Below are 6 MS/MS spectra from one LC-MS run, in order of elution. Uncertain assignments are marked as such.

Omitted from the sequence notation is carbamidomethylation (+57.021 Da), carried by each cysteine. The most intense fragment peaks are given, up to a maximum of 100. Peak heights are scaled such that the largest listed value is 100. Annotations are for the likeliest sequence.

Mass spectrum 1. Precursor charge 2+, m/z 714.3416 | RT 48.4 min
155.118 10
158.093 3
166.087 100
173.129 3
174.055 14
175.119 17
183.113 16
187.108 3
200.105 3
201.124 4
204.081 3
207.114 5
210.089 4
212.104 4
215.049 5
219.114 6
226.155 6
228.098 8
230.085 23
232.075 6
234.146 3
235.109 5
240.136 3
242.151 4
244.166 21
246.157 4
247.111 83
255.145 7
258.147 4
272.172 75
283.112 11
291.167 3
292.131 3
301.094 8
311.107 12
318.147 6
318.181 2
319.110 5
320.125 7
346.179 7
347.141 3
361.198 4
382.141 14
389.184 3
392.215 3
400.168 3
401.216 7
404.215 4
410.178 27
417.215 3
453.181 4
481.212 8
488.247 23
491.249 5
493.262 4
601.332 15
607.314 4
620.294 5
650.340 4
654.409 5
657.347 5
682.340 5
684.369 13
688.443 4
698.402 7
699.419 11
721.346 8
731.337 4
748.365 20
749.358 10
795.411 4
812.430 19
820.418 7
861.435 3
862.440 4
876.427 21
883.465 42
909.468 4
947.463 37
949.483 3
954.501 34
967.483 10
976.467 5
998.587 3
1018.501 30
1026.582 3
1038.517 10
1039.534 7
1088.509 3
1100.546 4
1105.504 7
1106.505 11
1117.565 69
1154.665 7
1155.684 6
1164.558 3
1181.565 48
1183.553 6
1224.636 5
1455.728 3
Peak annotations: y1 +R = 175.12, y2 +P = 272.17, y7 = 876.43, y8 +A = 947.46, y9 +A = 1018.50, y10 +Y = 1181.57, b2 +VM[+15.9949] = 247.11, b3 +Y = 410.18, b4 +A = 481.21, y1-NH3 = 158.09, y2-NH3 = 255.15, y7-CH4SO = 812.43, y8-CH4SO = 883.47, y9-CH4SO = 954.50, y10-CH4SO = 1117.57, b2-CH4SO = 183.11, b3-CH4SO = 346.18, b4-CH4SO = 417.22, b5-CH4SO = 488.25, a2 = 219.11, precursor-CH4SO++ = 682.34, int. M[+15.9949]YA = 382.14, int. M[+15.9949]YAA = 453.18
Interpretation: VM[+15.9949]YAAEM[+15.9949]LSQPR (possible, 40%)

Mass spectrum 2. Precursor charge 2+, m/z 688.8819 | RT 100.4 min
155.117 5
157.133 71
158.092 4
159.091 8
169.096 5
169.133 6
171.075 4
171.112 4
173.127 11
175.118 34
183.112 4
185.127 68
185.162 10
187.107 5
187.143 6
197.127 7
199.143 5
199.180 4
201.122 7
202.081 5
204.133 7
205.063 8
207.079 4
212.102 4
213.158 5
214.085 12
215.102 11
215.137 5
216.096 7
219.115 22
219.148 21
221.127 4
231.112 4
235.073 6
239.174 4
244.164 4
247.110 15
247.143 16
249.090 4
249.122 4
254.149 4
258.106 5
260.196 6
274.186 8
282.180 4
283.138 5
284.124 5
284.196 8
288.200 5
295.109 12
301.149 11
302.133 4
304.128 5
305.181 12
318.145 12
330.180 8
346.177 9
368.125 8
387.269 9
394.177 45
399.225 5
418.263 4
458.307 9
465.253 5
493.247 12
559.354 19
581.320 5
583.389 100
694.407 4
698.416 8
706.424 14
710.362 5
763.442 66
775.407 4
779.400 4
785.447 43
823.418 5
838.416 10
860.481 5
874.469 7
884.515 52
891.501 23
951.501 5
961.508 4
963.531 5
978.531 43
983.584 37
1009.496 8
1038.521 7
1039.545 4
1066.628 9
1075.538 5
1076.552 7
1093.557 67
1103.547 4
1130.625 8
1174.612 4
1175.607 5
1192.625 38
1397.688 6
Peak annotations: none made
Interpretation: no reliable match

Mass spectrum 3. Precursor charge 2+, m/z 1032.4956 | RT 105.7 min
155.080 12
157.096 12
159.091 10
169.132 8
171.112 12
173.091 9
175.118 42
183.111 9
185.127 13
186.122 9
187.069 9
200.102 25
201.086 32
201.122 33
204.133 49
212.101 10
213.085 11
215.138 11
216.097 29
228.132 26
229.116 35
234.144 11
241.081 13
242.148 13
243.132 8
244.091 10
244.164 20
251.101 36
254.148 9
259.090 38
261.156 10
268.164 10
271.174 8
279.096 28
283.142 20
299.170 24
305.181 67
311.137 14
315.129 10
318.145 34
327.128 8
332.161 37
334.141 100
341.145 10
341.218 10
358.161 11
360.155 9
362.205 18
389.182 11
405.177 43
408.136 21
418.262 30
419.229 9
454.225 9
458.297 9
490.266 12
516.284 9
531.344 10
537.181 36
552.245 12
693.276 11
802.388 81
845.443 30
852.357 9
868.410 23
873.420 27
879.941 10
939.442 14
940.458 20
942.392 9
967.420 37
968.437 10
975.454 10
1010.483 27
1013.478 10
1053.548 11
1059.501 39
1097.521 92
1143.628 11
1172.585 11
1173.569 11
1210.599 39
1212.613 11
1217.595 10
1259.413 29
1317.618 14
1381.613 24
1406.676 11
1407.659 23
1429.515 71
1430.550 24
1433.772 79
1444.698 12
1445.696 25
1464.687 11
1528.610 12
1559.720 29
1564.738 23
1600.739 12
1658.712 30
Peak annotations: y1 +R = 175.12, y7 = 868.41, y8 +A = 939.44, y9 +A = 1010.48, y10 +S = 1097.52, y11 +I = 1210.60, y13 +SF = 1444.70, y14 +D = 1559.72, b8 = 852.36, y13 isotope = 1445.70
Interpretation: SSLNTDSFISAASFQETTR selected as M+2 (probable, 85%)

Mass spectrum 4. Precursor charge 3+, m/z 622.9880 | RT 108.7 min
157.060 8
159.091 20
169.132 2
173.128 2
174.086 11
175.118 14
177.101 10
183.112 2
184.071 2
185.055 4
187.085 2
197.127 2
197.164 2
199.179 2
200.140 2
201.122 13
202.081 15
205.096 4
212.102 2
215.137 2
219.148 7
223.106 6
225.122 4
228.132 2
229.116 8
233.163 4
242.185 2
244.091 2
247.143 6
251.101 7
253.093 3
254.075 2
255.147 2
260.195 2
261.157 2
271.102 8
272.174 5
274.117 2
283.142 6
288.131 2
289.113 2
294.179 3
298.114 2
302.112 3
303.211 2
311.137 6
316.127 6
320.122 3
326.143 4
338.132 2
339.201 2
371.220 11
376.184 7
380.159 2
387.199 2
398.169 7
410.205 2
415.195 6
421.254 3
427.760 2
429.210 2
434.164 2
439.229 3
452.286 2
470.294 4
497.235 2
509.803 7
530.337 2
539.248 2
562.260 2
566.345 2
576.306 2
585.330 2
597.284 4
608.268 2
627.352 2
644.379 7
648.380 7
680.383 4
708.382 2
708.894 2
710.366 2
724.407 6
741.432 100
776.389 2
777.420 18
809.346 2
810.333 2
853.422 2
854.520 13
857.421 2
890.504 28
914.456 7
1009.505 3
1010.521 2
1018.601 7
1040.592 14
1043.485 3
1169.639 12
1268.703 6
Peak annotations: y5 = 530.34, y6 +N = 644.38, y7 +P = 741.43, y7++ = 371.22, y8 +I = 854.52, y8++ = 427.76, y9 +W = 1040.59, y10 +E = 1169.64, y10++ = 585.33, y11 +V = 1268.70, y12++ +F = 708.38, b2 +NS = 202.08, b3 +S = 289.11, y6-NH3 = 627.35, y7-NH3 = 724.41, y10-H2O++ = 576.31, b2-H2O = 184.07, b2-NH3 = 185.06, b3-H2O = 271.10, b4-H2O = 434.16, b7-H2O = 809.35, b7-NH3 = 810.33, a2 = 174.09, int. PN = 212.10, int. IPNN = 439.23, immonium W = 159.09
Interpretation: NSSYFVEWIPNNVKVA (confident, 99%)

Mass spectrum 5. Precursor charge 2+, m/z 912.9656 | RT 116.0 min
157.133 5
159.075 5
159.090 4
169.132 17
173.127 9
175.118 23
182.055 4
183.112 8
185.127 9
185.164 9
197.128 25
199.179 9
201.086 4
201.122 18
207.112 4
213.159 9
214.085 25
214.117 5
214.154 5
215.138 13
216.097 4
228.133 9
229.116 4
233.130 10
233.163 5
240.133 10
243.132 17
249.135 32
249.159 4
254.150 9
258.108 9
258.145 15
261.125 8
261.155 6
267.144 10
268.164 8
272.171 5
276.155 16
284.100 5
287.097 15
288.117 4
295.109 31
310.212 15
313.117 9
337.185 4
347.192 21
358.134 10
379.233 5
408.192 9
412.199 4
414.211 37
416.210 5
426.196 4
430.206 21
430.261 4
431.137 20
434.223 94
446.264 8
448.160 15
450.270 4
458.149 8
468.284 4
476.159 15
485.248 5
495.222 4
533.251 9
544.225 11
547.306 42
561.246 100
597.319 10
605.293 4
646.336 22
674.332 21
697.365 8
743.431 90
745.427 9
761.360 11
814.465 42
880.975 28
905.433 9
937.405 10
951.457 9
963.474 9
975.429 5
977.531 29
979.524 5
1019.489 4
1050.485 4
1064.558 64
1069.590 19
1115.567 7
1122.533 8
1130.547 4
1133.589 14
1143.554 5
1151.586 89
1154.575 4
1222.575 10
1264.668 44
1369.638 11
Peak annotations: y2 +EK = 276.16, y3 +A = 347.19, y4 +S = 434.22, y5 +I = 547.31, y7 +PV = 743.43, y8 +A = 814.47, y9 +Y = 977.53, y10 +S = 1064.56, y11 +S = 1151.59, y12 +L = 1264.67, b2 +IH[+15.9949] = 267.14, b3 +F = 414.21, b4 +M[+15.9949] = 561.25, b5 +L = 674.33, b6 +S = 761.36, y2-H2O = 258.15, y4-H2O = 416.21, y11-H2O = 1133.59, b2-H2O = 249.14, b6-CH4SO = 697.37, a4 = 533.25, a5 = 646.34, int. SA = 159.08, int. PV-CO = 169.13, int. LS-CO = 173.13, int. LS-H2O = 183.11, int. VI-CO = 185.16, int. PV = 197.13, int. AE = 201.09, int. LS = 201.12, int. VI = 213.16, int. M[+15.9949]L-CO = 233.13, int. M[+15.9949]L = 261.13, int. APV = 268.16, int. SAE = 288.12, int. FM[+15.9949] = 295.11, int. PVI = 310.21, int. FM[+15.9949]L = 408.19, int. H[+15.9949]FM[+15.9949] = 448.16, int. FM[+15.9949]LS = 495.22, int. PVISAE = 597.32
Interpretation: IH[+15.9949]FM[+15.9949]LSSYAPVISAEK (likely, 75%)

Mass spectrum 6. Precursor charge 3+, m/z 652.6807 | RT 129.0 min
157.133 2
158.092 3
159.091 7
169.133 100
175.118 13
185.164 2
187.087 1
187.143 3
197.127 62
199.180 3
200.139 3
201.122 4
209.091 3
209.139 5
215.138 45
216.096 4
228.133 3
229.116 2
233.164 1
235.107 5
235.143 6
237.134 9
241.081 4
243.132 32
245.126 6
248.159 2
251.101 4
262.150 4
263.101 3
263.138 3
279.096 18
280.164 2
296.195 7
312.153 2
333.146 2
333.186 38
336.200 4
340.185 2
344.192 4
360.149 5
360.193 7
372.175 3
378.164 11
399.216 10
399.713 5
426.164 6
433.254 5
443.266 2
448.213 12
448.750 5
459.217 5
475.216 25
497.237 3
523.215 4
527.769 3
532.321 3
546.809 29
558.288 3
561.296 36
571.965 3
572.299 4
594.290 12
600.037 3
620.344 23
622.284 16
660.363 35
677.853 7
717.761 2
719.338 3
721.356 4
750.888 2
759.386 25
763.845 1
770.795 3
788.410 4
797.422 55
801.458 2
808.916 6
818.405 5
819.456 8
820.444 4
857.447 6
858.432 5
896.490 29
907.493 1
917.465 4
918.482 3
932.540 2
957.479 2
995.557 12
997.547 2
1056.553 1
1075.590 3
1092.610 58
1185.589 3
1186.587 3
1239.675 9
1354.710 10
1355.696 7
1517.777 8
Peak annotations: none made
Interpretation: none found

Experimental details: Digestion enzyme: trypsin. The experiment used Q Exactive as its mass spectrometer.